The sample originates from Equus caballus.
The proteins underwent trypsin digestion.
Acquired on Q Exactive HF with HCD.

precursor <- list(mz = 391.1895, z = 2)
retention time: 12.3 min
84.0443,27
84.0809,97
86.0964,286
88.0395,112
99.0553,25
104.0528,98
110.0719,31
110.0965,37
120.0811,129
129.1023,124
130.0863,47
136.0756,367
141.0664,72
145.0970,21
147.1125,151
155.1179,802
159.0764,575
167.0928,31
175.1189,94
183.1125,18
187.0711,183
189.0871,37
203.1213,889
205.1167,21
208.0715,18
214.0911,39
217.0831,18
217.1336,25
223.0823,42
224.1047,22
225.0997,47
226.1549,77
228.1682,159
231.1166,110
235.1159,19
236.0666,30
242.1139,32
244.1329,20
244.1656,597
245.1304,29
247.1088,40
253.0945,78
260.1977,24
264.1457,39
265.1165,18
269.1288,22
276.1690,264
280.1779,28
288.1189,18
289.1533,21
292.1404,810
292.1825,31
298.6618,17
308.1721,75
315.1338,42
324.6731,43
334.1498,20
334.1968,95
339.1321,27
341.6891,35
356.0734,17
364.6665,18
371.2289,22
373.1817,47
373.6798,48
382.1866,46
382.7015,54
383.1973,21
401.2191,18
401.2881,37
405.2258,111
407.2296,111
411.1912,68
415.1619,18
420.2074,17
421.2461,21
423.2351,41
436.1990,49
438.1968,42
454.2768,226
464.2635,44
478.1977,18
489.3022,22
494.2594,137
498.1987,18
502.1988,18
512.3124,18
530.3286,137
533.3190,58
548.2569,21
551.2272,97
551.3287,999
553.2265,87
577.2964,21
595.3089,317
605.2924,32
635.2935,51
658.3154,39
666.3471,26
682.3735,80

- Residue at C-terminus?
  That is lysine (K).

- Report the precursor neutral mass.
  M = (m/z − 1.00728) × 2 = 780.364 Da.

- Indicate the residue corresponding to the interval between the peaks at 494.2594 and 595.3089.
  Observed difference: 101.0495. Matching residue: threonine (T). Residue mass: 101.0477.

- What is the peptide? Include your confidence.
  DATSYPK (99%)

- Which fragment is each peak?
  y2 244.1656, a2 159.0764, imm(Y) 136.0756, y5 595.3089, b2 187.0711, y1 147.1125, y4 494.2594, y1-18 129.1023, a1 88.0395, y3 407.2296, imm(K-17) 84.0809, y2-18 226.1549, y1-17 130.0863, p-18^2 382.1866, y6-18^2 324.6731, y6 666.3471, y5-18^2 289.1533, y5-18 577.2964, b3 288.1189

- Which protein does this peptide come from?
  Carboxylic ester hydrolase (CES5A, F7C7A8), residues 86 to 92.

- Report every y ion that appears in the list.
  y1, y2, y3, y4, y5 and y6.